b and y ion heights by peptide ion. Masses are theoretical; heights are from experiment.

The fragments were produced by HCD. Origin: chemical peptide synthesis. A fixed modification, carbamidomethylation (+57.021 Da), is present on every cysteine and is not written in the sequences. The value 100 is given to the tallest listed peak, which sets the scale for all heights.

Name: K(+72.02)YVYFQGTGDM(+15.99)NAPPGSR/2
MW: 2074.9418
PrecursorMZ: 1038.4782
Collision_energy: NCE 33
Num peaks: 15
175.119 20 y(1)
319.172 4 y(3)
364.187 80 b(2)
416.225 18 y(4)
463.255 91 b(3)
513.278 100 y(5)
584.315 15 y(6)
773.387 5 b(5)
845.393 15 y(8)
1017.442 7 y(10)
1118.490 10 y(11)
1175.511 34 y(12)
1303.570 10 y(13)
1450.638 19 y(14)
1613.701 14 y(15)

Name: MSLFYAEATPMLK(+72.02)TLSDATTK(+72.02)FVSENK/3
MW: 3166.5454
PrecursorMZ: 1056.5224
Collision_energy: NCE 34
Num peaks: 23
147.113 15 y(1)
219.080 15 b(2)
261.156 51 y(2)
332.164 30 b(3)
390.198 15 y(3)
477.230 100 y(4)
479.232 13 b(4)
576.299 37 y(5)
642.296 8 b(5)
723.367 45 y(6)
778.380 4 b(13)++
842.375 8 b(7)
913.412 4 b(8)
923.483 27 y(7)
1014.460 12 b(9)
1125.579 33 y(9)
1196.616 20 y(10)
1311.643 25 y(11)
1355.637 5 b(12)
1398.675 43 y(12)
1511.759 13 y(13)
1612.807 18 y(14)
1812.923 4 y(15)

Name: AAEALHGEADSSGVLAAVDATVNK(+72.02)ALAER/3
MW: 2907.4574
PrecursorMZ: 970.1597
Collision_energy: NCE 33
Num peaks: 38
143.081 12 b(2)
175.119 96 y(1)
272.124 7 b(3)
297.156 6 b(6)++
304.162 24 y(2)
343.161 9 b(4)
375.199 58 y(3)
456.245 6 b(5)
483.220 6 b(10)++
488.283 37 y(4)
526.736 4 b(11)++
559.320 44 y(5)
593.304 16 b(6)
598.763 17 b(13)++
648.297 30 b(14)++
650.326 7 b(7)
704.839 21 b(15)++
740.357 30 b(16)++
759.436 22 y(6)
775.876 9 b(17)++
779.368 15 b(8)
850.405 12 b(9)
873.479 76 y(7)
965.432 18 b(10)
972.547 47 y(8)
1052.464 11 b(11)
1073.595 66 y(9)
1139.496 4 b(12)
1144.632 50 y(10)
1196.518 69 b(13)
1259.659 100 y(11)
1295.586 75 b(14)
1358.727 45 y(12)
1408.670 18 b(15)
1429.765 30 y(13)
1479.707 13 b(16)
1500.802 18 y(14)
1550.745 9 b(17)

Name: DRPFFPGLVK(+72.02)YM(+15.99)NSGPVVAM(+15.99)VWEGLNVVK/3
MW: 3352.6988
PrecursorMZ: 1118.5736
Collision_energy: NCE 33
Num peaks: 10
147.113 67 y(1)
173.128 47 y(3)++
246.181 38 y(2)
272.135 30 b(2)
631.334 30 y(11)++
663.325 60 b(5)
930.483 44 b(8)
944.520 40 y(8)
1029.552 100 b(9)
1229.668 78 b(10)

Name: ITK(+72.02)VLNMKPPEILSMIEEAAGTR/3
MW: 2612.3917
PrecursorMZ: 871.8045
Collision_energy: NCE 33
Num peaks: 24
175.119 40 y(1)
215.139 21 b(2)
276.167 5 y(2)
314.207 16 b(5)++
333.188 18 y(3)
404.225 15 y(4)
415.255 40 b(3)
475.262 37 y(5)
514.324 28 b(4)
604.305 35 y(6)
627.408 9 b(5)
662.371 7 b(11)++
733.348 87 y(7)
807.414 83 y(15)++
846.432 65 y(8)
871.461 24 y(16)++
977.472 32 y(9)
1050.545 12 y(19)++
1064.504 100 y(10)
1177.588 43 y(11)
1290.672 14 y(12)
1323.734 7 b(11)
1516.768 21 y(14)
1613.820 98 y(15)

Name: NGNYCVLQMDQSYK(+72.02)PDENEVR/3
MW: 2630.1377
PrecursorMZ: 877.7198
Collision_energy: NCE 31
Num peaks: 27
172.072 6 b(2)
175.119 15 y(1)
274.187 12 y(2)
286.115 11 b(3)
381.175 1 y(6)++
403.230 1 y(3)
429.701 14 y(7)++
449.178 7 b(4)
517.273 5 y(4)
529.759 19 y(8)++
611.291 3 y(9)++
646.315 17 y(5)
761.342 20 y(6)
776.350 2 y(12)++
821.361 1 b(7)
858.395 100 y(7)
935.909 1 b(15)++
949.420 1 b(8)
1058.511 23 y(8)
1080.460 1 b(9)
1221.575 10 y(9)
1259.055 1 y(20)++
1308.607 10 y(10)
1436.665 2 y(11)
1551.692 2 y(12)
1682.733 1 y(13)
1870.810 1 b(15)

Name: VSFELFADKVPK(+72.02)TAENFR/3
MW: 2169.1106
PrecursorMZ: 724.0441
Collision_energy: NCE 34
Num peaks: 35
175.119 3 y(1)
187.108 5 b(2)
322.187 1 y(2)
334.176 2 b(3)
436.230 4 y(3)
463.219 4 b(4)
469.241 1 y(7)++
517.767 24 y(8)++
519.269 1 b(9)++
565.273 4 y(4)
567.301 1 y(9)++
576.303 1 b(5)
631.349 2 y(10)++
636.310 7 y(5)
688.862 1 y(11)++
723.371 1 b(6)
724.381 3 y(12)++
737.358 19 y(6)
794.408 1 b(7)
797.915 5 y(13)++
803.430 2 b(14)++
854.457 4 y(14)++
909.435 1 b(8)
918.978 3 y(15)++
937.474 7 y(7)
992.512 3 y(16)++
1034.526 100 y(8)
1036.028 3 y(17)++
1037.530 4 b(9)
1133.595 14 y(9)
1136.599 4 b(10)
1261.690 3 y(10)
1376.717 4 y(11)
1447.754 3 y(12)
1594.822 1 y(13)

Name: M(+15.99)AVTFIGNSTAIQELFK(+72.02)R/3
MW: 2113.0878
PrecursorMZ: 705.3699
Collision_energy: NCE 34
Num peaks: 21
175.119 63 y(1)
219.080 26 b(2)
261.655 5 y(3)++
318.148 41 b(3)
375.235 22 y(2)
419.196 6 b(4)
522.303 52 y(3)
566.264 14 b(5)
635.388 48 y(4)
679.348 21 b(6)
736.370 10 b(7)
764.430 69 y(5)
850.413 7 b(8)
892.489 100 y(6)
937.445 5 b(9)
1005.573 53 y(7)
1076.610 35 y(8)
1109.530 5 b(11)
1177.658 12 y(9)
1264.690 8 y(10)
1435.754 5 y(12)

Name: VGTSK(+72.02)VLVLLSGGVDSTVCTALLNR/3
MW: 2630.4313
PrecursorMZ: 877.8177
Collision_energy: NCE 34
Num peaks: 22
157.097 23 b(2)
175.119 81 y(1)
258.145 28 b(3)
273.150 9 b(5)++
289.162 61 y(2)
345.177 10 b(4)
402.246 62 y(3)
428.761 15 b(8)++
485.303 19 b(9)++
515.330 54 y(4)
545.293 43 b(5)
585.361 10 b(11)++
586.367 61 y(5)
644.361 46 b(6)
687.415 77 y(6)
757.445 79 b(7)
856.514 100 b(8)
969.598 68 b(9)
1082.682 17 b(10)
1283.757 12 b(13)
1405.710 11 y(13)
1462.732 17 y(14)

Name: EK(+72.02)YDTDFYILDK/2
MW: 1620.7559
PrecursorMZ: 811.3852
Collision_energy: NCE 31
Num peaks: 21
147.113 48 y(1)
262.140 75 y(2)
330.166 74 b(2)
375.224 100 y(3)
457.237 1 y(7)++
488.308 59 y(4)
493.229 16 b(3)
507.761 1 y(8)++
567.735 1 b(8)++
608.256 8 b(4)
651.371 38 y(5)
746.864 2 y(11)++
798.440 28 y(6)
824.331 4 b(6)
913.467 29 y(7)
971.399 3 b(7)
1014.514 42 y(8)
1129.541 69 y(9)
1134.463 3 b(8)
1247.547 1 b(9)
1292.604 78 y(10)

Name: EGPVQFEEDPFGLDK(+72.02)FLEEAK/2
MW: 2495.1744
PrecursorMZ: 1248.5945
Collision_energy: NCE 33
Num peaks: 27
147.113 9 y(1)
187.071 8 b(2)
218.150 26 y(2)
284.124 23 b(3)
347.193 13 y(3)
383.193 14 b(4)
476.235 28 y(4)
511.251 13 b(5)
589.319 35 y(5)
658.320 10 b(6)
736.388 35 y(6)
787.362 6 b(7)
916.405 2 b(8)
936.504 42 y(7)
993.473 3 y(16)++
1031.432 5 b(9)
1051.531 29 y(8)
1164.615 9 y(9)
1221.636 37 y(10)
1332.574 2 b(12)
1368.705 11 y(11)
1445.658 2 b(13)
1465.757 100 y(12)
1580.784 11 y(13)
1709.827 9 y(14)
1838.870 8 y(15)
1985.938 7 y(16)

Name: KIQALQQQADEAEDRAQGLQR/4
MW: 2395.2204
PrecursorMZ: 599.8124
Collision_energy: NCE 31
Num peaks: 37
175.119 13 y(1)
242.186 3 b(2)
277.687 4 b(5)++
303.178 1 y(2)
341.716 5 b(6)++
370.245 8 b(3)
405.745 6 b(7)++
414.744 8 y(7)++
416.262 1 y(3)
441.282 9 b(4)
463.224 1 y(12)+++
469.775 2 b(8)++
472.257 6 y(8)++
473.283 2 y(4)
505.293 5 b(9)++
529.589 1 y(14)+++
536.778 5 y(9)++
554.366 18 b(5)
572.297 28 y(10)++
599.303 100 b(16)+++
614.961 1 y(16)+++
636.818 16 y(11)++
672.379 1 y(6)
676.335 1 y(18)+++
682.425 13 b(6)
694.332 51 y(12)++
719.021 2 y(19)+++
727.368 1 b(13)++
729.850 45 y(13)++
756.716 1 y(20)+++
784.881 8 b(14)++
793.880 12 y(14)++
810.483 4 b(7)
857.909 9 y(15)++
921.938 1 y(16)++
938.542 2 b(8)
1009.579 2 b(9)